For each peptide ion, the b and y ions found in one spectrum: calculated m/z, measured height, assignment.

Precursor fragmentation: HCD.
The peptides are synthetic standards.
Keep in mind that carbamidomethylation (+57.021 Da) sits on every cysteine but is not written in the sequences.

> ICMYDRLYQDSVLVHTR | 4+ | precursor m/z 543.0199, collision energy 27
{175.119, 9} [y1] {207.116, 9} [y3^2] {242.154, 3} [y6^3]
{256.651, 8} [y4^2] {274.122, 32} [b2] {276.167, 4} [y2]
{313.193, 13} [y5^2] {405.162, 3} [b3] {406.243, 7} [y7^2]
{413.226, 34} [y3] {420.181, 3} [b6^2] {463.756, 4} [y8^2]
{496.276, 3} [y12^3] {512.294, 45} [y4] {534.618, 3} [y13^3]
{588.972, 20} [y14^3] {609.317, 9} [y10^2] {625.378, 51} [y5]
{632.653, 100} [y15^3] {679.797, 8} [b10^2] {685.996, 78} [y16^3]
{723.313, 8} [b11^2] {724.446, 8} [y6] {743.910, 4} [y12^2]
{811.478, 6} [y7] {839.354, 4} [b6] {882.955, 15} [y14^2]
{926.505, 6} [y8] {948.475, 3} [y15^2] {1054.564, 5} [y9]

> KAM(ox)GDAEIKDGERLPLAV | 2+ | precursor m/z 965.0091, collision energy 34
{118.086, 2} [y1] {189.123, 3} [y2] {200.139, 7} [b2]
{347.175, 7} [b3] {399.260, 20} [y4] {512.344, 6} [y5]
{519.223, 17} [b5] {590.260, 4} [b6] {668.445, 17} [y6]
{705.901, 7} [y13^2] {709.341, 4} [b13^2] {719.303, 10} [b7]
{765.883, 8} [b14^2] {791.925, 9} [y15^2] {797.488, 3} [y7]
{814.409, 3} [b15^2] {832.387, 7} [b8] {854.509, 100} [y8]
{865.443, 17} [y16^2] {870.951, 8} [b16^2] {900.962, 8} [y17^2]
{906.470, 7} [b17^2] {969.536, 43} [y9] {1075.509, 9} [b10]
{1097.631, 55} [y10] {1210.715, 33} [y11] {1339.758, 15} [y12]
{1410.795, 13} [y13]

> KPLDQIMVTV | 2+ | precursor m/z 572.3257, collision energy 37
{118.086, 30} [y1] {219.134, 100} [y2] {339.239, 13} [b3]
{582.325, 30} [b5] {695.409, 86} [b6] {826.449, 66} [b7]
{925.518, 33} [b8]

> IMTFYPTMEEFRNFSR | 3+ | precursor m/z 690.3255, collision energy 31
{175.119, 4} [y1] {245.132, 13} [b2] {346.180, 6} [b3]
{413.720, 3} [y6^2] {478.241, 2} [y7^2] {493.248, 1} [b4]
{523.262, 1} [y4] {608.282, 2} [y9^2] {658.806, 4} [y10^2]
{707.333, 91} [y11^2] {788.864, 49} [y12^2] {826.432, 1} [y6]
{862.398, 37} [y13^2] {904.413, 4} [b14^2] {912.922, 100} [y14^2]
{978.443, 12} [y15^2]